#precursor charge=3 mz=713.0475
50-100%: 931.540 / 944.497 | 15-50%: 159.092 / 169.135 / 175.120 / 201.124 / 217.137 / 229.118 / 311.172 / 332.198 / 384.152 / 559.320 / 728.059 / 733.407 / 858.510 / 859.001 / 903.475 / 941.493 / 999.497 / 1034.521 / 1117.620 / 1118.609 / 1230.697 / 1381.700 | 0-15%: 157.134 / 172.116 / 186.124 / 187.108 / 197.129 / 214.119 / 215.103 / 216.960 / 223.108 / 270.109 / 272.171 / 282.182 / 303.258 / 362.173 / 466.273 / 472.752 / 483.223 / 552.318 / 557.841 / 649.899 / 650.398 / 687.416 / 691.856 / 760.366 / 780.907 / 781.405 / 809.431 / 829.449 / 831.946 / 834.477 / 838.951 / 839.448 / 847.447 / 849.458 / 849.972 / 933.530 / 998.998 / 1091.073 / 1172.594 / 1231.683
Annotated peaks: 175.120 is y1 +R, 272.171 is y2 +P, 559.320 is y5 +LSS, 687.416 is y6 +K, 834.477 is y7 +F, 931.540 is y8 +P, 466.273 is y8^2, 1117.620 is y9 +W, 1230.697 is y10 +L, 838.951 is y14^2, 903.475 is y15^2 +E, 332.198 is b2 +FK[Propionyl], 760.366 is b6, 780.907 is b12-18^2, 781.405 is b12-17^2, 159.092 is immonium W, 839.448 is y14^2 isotope
Best hit: FK[Propionyl]EANNFLWPFKLSSPR, 90%
Modifications: propionylation on K2 | Elemental formula: C103H149N25O25 | Mass error: +2.3 ppm | Share of listed intensity explained: 33% | Backbone bonds with an ion: 11 of 16 | Protein: Large ribosomal subunit protein uL30 (RPL7, P18124) | Protein positions: 201-217 | Measured neutral mass: 2136.121 Da

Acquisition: Organism of origin: Homo sapiens. Conditions of this sample: strain: U2OS; material: cells (histone gel bands from total extract). Proteins were digested with trypsin. MS instrument: Q Exactive HF | fragmentation: HCD.